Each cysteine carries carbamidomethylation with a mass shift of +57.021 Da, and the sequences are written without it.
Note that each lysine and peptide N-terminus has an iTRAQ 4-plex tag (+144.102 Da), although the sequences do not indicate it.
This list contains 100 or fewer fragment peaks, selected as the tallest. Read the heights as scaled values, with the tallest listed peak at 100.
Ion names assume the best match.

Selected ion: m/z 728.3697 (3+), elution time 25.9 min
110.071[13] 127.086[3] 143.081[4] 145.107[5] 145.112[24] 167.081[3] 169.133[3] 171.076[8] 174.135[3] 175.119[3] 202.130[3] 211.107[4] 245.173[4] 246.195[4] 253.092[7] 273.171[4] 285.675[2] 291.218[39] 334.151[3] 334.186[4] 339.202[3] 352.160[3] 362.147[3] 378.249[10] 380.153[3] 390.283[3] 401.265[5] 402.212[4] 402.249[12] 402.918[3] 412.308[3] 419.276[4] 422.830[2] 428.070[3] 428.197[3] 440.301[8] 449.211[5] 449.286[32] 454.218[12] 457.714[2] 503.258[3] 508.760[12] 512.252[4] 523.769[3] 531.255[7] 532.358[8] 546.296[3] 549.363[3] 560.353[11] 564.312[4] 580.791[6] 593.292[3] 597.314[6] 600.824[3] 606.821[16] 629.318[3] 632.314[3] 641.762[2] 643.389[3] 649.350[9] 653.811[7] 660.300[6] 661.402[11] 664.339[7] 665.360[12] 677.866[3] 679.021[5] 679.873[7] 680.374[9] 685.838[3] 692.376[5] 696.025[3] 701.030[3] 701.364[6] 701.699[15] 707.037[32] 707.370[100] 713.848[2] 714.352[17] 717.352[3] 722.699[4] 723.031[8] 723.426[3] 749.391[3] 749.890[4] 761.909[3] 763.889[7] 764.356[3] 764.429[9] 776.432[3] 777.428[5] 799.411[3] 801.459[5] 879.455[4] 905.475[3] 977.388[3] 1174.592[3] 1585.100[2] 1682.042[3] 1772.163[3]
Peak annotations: {"291.218": "y1 +K", "419.276": "y2 +Q", "532.358": "y3 +L", "661.402": "y4 +E", "776.432": "y5 +D", "905.475": "y6 +E", "273.171": "b1 +Q", "402.212": "b2 +E", "531.255": "b3 +E", "660.300": "b4 +E", "401.265": "y2-H2O", "402.249": "y2-NH3", "643.389": "y4-H2O", "680.374": "y9-NH3^2+", "245.173": "a1", "503.258": "a3", "707.037": "prec-CH4SO^3+", "722.699": "prec-NH3^3+", "723.031": "prec-NH3^3+ isotope"}
Leading candidate: QEEEM[+15.9949]QAKEDELQK
Probability correct: 99%
Formula: C82[13C]9H151N22[15N]3O34S
Precursor mass error: +3.8 ppm
Source protein: Myosin-11 (MYH11, P35749)
Position in protein: 850-863
Precursor neutral mass: 2182.087 Da

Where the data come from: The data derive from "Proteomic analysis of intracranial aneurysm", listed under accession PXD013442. The analysed material came from Homo sapiens. Sample details: material: brain vessel tissue; groups in itraq mix: control and three intracranial aneurysm subgroups (pooled). Digestion enzyme: trypsin. Fragmentation: HCD; instrument: LTQ Orbitrap.